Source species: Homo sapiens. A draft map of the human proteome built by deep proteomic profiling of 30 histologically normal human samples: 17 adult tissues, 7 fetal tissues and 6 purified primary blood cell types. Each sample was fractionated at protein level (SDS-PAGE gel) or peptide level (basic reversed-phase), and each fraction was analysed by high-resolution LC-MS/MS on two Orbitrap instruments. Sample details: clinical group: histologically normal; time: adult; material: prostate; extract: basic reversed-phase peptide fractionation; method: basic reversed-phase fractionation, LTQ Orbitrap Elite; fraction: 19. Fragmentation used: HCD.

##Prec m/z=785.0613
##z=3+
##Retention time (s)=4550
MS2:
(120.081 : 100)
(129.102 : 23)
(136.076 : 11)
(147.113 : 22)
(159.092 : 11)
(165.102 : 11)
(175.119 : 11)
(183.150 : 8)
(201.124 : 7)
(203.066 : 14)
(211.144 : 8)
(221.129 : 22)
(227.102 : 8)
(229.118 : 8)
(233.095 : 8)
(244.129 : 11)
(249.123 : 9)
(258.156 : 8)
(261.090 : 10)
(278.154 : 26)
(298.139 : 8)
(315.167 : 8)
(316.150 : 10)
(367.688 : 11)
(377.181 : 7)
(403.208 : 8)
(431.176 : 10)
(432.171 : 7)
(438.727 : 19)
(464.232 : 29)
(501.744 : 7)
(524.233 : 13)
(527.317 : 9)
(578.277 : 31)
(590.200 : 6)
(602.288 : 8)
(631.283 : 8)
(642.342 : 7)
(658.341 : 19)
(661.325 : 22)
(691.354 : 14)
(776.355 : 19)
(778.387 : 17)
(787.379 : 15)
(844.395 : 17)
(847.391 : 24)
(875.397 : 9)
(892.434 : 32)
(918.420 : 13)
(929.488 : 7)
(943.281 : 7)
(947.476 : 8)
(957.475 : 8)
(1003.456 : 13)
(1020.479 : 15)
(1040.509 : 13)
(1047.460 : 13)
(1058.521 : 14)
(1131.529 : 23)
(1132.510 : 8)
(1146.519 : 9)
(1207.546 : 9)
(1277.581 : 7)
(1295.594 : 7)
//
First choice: SDLDKVEGLTFQQNSLNWMK
Estimated probability: 0.90
Share of listed intensity explained: 66% | Neutral mass: 2352.162 Da | Order taken from the database: S1-D2, K5-V6, F11-Q12
Peaks accounted for: y1 (147.113), y2 (278.154), y3 (464.232), y4 (578.277), y5 (691.354), y6 (778.387), y7 (892.434), y8 (1020.479), y10 (1295.594), b2 (203.066), b3 (316.150), b4 (431.176), b6 (658.341), b7 (787.379), b8 (844.395), b9 (957.475), b10 (1058.521), y1-H2O (129.102), y7-NH3 (875.397), y8-NH3 (1003.456), y8-H2O 2+ (501.744), y9-NH3 (1131.529), b3-H2O (298.139), b10-H2O (1040.509), a9 (929.488), int(SL) (201.124), int(TF-CO) (221.129), int(DL) (229.118), int(DK) (244.129), int(TF) (249.123), int(NSL) (315.167), int(TFQ) (377.181), int(NWM) (432.171), Imm-F (120.081), Imm-W (159.092)